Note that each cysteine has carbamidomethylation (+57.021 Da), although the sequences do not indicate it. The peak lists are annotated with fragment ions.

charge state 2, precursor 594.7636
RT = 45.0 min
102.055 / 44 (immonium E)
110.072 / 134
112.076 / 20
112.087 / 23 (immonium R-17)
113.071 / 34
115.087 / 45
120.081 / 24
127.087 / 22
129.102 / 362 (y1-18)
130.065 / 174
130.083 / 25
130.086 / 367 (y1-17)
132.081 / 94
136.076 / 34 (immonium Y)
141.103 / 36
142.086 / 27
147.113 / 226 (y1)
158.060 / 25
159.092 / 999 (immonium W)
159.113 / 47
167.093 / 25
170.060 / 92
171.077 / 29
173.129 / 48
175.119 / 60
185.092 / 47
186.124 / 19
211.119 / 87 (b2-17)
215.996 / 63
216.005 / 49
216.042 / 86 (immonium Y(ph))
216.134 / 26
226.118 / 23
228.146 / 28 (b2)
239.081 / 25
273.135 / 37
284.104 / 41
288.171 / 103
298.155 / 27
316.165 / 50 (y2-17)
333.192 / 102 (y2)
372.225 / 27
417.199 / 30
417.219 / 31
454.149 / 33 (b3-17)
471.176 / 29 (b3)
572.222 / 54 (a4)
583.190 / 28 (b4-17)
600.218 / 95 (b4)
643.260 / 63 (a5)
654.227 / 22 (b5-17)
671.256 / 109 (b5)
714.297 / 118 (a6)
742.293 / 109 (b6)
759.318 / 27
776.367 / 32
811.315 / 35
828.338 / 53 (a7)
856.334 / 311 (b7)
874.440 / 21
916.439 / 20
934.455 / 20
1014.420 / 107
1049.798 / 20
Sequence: ARY(+79.97)EAANWK 99%
Mass error: +0.1 ppm | Intensity explained: 66% | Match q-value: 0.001 | Source protein: Proteasome subunit alpha type-6 (Psma6, Q9QUM9) | Protein positions: 94-102 | Residues the ladder does not order: A1-R2

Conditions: Species of origin: Mus musculus. Conditions of this sample: method: TMT labelled, phosphopeptide enrichment, LC-MS/MS; extract: phosphotyrosine enrichment. The enzyme used for digestion was trypsin. For these spectra the fragmentation method was HCD.